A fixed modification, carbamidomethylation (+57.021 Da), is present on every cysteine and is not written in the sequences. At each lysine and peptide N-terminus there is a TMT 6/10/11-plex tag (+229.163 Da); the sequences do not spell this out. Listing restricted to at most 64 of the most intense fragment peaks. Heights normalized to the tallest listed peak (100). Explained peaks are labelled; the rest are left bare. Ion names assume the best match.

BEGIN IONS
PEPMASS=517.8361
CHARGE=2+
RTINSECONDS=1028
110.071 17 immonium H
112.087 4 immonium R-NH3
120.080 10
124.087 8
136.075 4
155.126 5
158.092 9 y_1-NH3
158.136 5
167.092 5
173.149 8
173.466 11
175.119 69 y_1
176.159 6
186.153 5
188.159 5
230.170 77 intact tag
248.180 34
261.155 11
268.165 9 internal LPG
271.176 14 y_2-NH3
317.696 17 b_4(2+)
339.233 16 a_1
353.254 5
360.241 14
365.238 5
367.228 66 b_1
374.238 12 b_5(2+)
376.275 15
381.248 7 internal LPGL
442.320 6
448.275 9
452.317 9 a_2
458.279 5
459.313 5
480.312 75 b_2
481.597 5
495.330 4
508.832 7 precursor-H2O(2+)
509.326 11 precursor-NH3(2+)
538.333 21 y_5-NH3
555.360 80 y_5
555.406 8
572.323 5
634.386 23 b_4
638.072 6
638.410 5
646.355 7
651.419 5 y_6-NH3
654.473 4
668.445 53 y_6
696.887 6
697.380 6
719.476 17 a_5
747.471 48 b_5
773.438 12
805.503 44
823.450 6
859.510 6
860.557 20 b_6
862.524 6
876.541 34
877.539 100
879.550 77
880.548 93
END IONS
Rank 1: HLPGLLR - 90%
Mods: only the fixed ones; Formula: C45[13C]4H84N13[15N]O10; Cleavages seen: 5 of 6; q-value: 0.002; Protein match: Inorganic pyrophosphatase (CTHT_0054290, G0SBP3); Residues: 276-282; Species: Chaetomium thermophilum; Precursor neutral mass: 1033.658 Da

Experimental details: Sample species: Thermochaetoides thermophila. The enzyme used for digestion was trypsin. Fragmentation: HCD; instrument: Q Exactive Plus.